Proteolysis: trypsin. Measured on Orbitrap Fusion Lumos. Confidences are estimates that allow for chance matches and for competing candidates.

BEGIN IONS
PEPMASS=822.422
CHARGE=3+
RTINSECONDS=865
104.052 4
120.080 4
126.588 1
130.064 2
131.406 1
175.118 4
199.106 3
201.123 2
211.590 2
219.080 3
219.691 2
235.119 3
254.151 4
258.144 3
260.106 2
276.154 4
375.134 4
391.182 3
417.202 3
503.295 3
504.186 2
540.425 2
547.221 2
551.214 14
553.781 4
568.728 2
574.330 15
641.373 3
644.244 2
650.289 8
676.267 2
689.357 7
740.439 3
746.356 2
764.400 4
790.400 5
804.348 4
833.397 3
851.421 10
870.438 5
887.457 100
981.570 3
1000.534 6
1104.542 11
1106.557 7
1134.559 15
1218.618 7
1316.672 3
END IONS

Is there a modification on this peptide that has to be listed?
No reportable modification.

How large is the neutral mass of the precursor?
With 1.00728 as the proton mass, (m/z − 1.00728) × 3 = 2464.244 Da.

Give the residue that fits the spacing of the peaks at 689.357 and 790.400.
Measured gap 101.043 versus residue mass 101.048: a match to threonine (T).

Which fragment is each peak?
175.118 -> y1+ | 503.295 -> y4+ | 574.330 -> y5+ | 689.357 -> y6+ | 790.400 -> y7+ | 887.457 -> y8+ | 1000.534 -> y9+ | 1218.618 -> y11+ | 201.123 -> b2+ | 417.202 -> b4+ | 764.400 -> b7+ | 851.421 -> b8+ | 1134.559 -> b10+ | 870.438 -> y8-NH3+ | 1316.672 -> b12-H2O+ | 1106.557 -> a10+ | 199.106 -> int. PT | 219.080 -> int. SM | 235.119 -> int. PH | 104.052 -> M immonium

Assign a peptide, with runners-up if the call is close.
LSSEPHLSPWISMLPTDATLNR - confident

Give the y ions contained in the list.
y1, y4, y5, y6, y7, y8, y9 and y11.

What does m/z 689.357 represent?
The peak at m/z 689.357 is the ion y6+, which here means the last 6 residues (DATLNR), charge 1+.

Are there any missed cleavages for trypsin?
Zero missed sites.